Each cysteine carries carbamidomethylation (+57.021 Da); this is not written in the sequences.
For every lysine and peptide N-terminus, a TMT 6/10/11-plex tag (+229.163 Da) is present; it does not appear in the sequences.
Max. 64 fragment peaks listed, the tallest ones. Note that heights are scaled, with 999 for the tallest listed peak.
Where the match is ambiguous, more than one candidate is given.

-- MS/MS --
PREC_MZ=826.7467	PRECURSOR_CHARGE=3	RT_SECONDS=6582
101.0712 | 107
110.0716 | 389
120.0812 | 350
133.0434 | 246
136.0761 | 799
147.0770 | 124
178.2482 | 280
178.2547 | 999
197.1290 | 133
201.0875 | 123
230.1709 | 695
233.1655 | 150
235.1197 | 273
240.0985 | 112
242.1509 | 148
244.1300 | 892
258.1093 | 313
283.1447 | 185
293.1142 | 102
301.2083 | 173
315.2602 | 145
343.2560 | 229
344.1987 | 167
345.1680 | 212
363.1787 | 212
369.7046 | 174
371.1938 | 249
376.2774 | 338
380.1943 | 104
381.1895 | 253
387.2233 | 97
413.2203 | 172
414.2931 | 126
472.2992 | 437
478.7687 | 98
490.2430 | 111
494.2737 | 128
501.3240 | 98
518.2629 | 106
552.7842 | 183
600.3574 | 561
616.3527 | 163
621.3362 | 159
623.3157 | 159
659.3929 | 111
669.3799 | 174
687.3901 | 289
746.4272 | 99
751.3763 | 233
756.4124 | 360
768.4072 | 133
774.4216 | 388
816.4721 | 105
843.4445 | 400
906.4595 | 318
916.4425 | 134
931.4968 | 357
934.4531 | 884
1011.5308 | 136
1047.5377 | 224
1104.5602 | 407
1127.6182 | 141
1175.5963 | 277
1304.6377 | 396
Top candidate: LEQSSCLGAEYFIQEIHPQ
How sure: very high
PTMs: only the fixed ones
Molecular formula: C107[13C]4H169N26[15N]O35S
Calculated mass: 2477.2100 Da
Intensity explained: 69%
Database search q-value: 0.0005
Protein's organism: Desulfitobacterium hafniense
Order taken from the database: F12-I13
Ion assignments:
244.1300: y_2
934.4531: b_6
136.0761: Imm-Y
230.1709: intact tag
600.3574: b_3
472.2992: b_2
1104.5602: b_8
1304.6377: b_10
110.0716: Imm-H
774.4216: b_5
756.4124: b_5-H2O
120.0812: Imm-F
906.4595: a_6
258.1093: internal-EQ
687.3901: b_4
1175.5963: b_9
235.1197: internal-HP
381.1895: y_3
371.1938: internal-IQE
133.0434: Imm-C(cam)
751.3763: y_6
343.2560: b_1
1047.5377: b_7
363.1787: y_3-H2O
669.3799: b_4-H2O
623.3157: y_5
242.1509: internal-IQ
315.2602: a_1
1011.5308: y_8
916.4425: b_6-H2O
494.2737: y_4
147.0770: y_1
201.0875: internal-AE
240.0985: internal-EQ-H2O
659.3929: a_4
101.0712: Imm-Q
518.2629: internal-FIQE
380.1943: internal-EIH
293.1142: internal-EY
746.4272: a_5

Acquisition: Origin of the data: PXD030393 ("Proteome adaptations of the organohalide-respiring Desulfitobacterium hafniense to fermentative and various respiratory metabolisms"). Sampled organism(s): Desulfitobacterium hafniense DCB-2. Conditions of this sample: strain: DCB-2; material: cells; extract: OFF-Gel peptide fraction; fraction: 01. The proteins were cleaved with trypsin. MS instrument: Orbitrap Fusion Lumos | fragmentation: HCD.